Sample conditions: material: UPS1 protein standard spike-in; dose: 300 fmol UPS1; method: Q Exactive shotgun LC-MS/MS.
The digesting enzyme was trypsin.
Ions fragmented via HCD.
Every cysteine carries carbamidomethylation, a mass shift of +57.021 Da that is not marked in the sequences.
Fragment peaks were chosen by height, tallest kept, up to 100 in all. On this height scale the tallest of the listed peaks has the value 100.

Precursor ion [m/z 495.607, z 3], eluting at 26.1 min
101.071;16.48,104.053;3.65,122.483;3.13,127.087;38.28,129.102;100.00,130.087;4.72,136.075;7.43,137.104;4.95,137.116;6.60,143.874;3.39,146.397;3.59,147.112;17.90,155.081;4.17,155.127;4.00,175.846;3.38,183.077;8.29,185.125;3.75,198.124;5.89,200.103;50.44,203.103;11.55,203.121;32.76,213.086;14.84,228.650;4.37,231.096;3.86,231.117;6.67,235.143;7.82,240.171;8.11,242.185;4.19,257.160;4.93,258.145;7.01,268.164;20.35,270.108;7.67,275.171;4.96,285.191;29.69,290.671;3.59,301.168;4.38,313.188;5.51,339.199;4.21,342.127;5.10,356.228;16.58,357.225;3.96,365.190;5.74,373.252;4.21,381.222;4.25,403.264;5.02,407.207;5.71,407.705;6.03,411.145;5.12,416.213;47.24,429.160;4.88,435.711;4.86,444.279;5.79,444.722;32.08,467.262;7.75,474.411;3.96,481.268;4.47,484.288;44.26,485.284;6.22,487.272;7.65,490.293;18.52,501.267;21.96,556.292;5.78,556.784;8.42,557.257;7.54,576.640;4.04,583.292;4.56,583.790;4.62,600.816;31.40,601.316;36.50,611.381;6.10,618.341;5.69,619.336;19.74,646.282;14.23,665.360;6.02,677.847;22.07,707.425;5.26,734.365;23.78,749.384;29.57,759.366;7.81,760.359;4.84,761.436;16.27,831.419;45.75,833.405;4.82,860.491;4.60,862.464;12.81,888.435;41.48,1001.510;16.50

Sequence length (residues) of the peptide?
13 amino acid residues.

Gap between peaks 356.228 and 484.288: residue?
Delta = 128.060; match: glutamine (Q) (residue mass 128.059).

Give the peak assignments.
147.112 y1 | 275.171 y2 | 403.264 y3 | 490.293 y4 | 619.336 y5 | 734.365 y6 | 831.419 y7 | 416.213 y7(2+) | 888.435 y8 | 444.722 y8(2+) | 501.267 y9(2+) | 600.816 y11(2+) | 285.191 b2 | 356.228 b3 | 484.288 b4 | 130.087 y1-NH3 | 257.160 y2-H2O | 258.145 y2-NH3 | 301.168 y5-H2O(2+) | 407.207 y7-H2O(2+) | 407.705 y7-NH3(2+) | 556.292 y10-H2O(2+) | 556.784 y10-NH3(2+) | 268.164 b2-NH3 | 339.199 b3-NH3 | 467.262 b4-NH3 | 290.671 b5-NH3(2+) | 129.102 a1 | 127.087 int(GP-CO) | 155.081 int(GP) | 200.103 int(AQ) | 213.086 int(PD) | 270.108 int(GPD) | 313.188 int(AQL) | 342.127 int(PDE) | 429.160 int(PDES) | 557.257 int(PDESK) | 101.071 immonium Q | 601.316 y11(2+) isotope

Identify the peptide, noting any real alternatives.
#1 [Carbamyl]-LKAQLGPDESKQK - 99%

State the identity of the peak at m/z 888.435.
Ion: y8. m/z: 888.435. Corresponds to the last 8 residues (GPDESKQK), charge 1+.

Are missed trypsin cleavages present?
Yes, 2: after K2 and K11.

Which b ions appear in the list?
b2, b3 and b4.

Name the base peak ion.
m/z 129.102 is a1: the first residue (L), charge 1+, minus CO.